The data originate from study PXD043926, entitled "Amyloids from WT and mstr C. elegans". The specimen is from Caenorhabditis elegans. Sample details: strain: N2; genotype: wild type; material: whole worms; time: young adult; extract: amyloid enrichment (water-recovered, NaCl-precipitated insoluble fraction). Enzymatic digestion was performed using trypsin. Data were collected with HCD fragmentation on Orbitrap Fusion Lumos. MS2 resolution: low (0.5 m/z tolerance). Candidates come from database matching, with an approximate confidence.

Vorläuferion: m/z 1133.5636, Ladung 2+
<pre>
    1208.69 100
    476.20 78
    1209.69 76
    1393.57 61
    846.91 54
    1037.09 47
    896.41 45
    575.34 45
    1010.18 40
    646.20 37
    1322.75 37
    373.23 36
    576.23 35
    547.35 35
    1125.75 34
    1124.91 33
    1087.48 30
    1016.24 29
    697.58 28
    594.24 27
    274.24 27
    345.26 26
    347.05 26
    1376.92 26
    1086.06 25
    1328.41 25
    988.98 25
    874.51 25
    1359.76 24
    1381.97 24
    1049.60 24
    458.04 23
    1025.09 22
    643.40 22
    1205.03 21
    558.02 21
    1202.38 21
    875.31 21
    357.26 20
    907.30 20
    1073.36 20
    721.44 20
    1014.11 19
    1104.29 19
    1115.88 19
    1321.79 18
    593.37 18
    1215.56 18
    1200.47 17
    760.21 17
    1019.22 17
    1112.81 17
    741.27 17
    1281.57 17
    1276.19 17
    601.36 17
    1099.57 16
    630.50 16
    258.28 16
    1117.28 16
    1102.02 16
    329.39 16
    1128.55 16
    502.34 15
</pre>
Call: MSQEVAIDALGDEWKGYVVR
Confidence in the match: 99%
PTMs: none
Formula: C100H156N26O32S
Error: +1.2 ppm
Species: Caenorhabditis elegans
Neutral mass: 2265.113 Da
Order not shown by the fragments: M1-Q3, I7-D8, G11-E13, G16-Y17, V19-R20
Peaks accounted for:
274.24,y2
347.05,b3
373.23,y3
458.04,b4-H2O
476.20,b4
547.35,a5
575.34,b5
593.37,y5
646.20,b6
721.44,y6
741.27,b7-H2O
846.91,y15²⁺
874.51,b8
896.41,y16²⁺
907.30,y7
1124.91,prec-H2O²⁺
1208.69,y10
1209.69,y10+i
1321.79,y11
1359.76,b13